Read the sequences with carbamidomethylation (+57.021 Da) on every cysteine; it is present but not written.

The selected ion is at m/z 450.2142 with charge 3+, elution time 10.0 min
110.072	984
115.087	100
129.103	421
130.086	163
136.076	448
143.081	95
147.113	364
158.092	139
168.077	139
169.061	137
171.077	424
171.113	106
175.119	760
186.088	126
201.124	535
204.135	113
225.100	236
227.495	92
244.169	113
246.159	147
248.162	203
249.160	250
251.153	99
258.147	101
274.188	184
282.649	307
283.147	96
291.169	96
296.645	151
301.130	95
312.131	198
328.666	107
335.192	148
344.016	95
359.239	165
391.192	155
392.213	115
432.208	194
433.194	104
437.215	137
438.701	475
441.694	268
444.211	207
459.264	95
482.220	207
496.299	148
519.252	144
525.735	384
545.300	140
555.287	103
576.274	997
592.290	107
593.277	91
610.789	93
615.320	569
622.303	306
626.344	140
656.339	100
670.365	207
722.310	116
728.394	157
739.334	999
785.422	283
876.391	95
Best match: QGLSSHYGQTDR
Confidence: very strong
Also possible: nothing close
Modified residues: none; Formula: C55H85N19O21; Mass error: +3.0 ppm; Cleavages seen: 10 of 11; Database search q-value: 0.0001; Protein's organism: Bos taurus; Neutral mass: 1347.621 Da
Fragment annotation: 175.119 (y1); 391.192 (y3); 519.252 (y4); 576.274 (y5); 739.334 (y6); 876.391 (y7); 438.701 (y7^2); 482.220 (y8^2); 525.735 (y9^2); 610.789 (y11^2); 186.088 (b2); 722.310 (y6-NH3); 168.077 (b2-H2O); 169.061 (b2-NH3); 592.290 (b6-H2O); 593.277 (b6-NH3); 296.645 (b6-H2O^2); 158.092 (a2); 444.211 (precursor-H2O^3); 171.113 (internal GL); 201.124 (internal LS); 225.100 (internal SH); 258.147 (internal GLS); 301.130 (internal HY); 312.131 (internal SSH); 110.072 (H immonium); 136.076 (Y immonium)

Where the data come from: The sample analysed here came from Bos taurus. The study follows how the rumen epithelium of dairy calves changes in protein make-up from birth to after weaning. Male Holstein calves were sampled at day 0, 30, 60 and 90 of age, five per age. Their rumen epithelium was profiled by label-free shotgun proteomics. Experimental condition: strain: Holstein; material: rumen epithelium. The digestion used trypsin. Fragmentation by HCD; spectra measured on Q Exactive HF.